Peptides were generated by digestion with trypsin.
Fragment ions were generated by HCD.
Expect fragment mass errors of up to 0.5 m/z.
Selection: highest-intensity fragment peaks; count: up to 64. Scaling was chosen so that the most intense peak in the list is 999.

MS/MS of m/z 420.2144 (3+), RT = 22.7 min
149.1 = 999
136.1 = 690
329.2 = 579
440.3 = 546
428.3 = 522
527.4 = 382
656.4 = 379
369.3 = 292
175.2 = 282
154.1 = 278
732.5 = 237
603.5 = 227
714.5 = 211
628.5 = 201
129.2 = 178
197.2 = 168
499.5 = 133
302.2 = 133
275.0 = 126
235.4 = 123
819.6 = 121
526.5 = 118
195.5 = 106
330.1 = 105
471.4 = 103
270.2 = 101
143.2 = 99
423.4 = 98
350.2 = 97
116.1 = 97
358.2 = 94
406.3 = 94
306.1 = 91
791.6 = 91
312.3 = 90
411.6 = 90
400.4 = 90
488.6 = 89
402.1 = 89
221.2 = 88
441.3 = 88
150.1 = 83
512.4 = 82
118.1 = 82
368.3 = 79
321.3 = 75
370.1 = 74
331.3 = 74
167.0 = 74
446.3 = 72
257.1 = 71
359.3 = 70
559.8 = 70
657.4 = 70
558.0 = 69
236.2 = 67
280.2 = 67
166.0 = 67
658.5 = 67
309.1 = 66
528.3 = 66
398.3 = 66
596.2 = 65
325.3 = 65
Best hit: RGDVVEYAGHR, probability 0.99
Modifications: none
Calculated monoisotopic mass: 1257.6214 Da
Matched intensity: 49%
Cleavages seen: 8 of 10
Protein's organism: Deinococcus radiodurans
Observed mass: 1257.621 Da
Order taken from the database: R1-D3
Peaks accounted for: 129.2 a1, 136.1 imm(Y), 175.2 y1, 197.2 b2-NH3, 302.2 y5++, 312.3 y2, 329.2 b3, 369.3 y3, 370.1 y3 13C, 428.3 b4, 440.3 y4, 441.3 y4 13C, 527.4 b5, 528.3 b5 13C, 603.5 y5, 656.4 b6, 657.4 b6 13C, 732.5 y6, 819.6 b7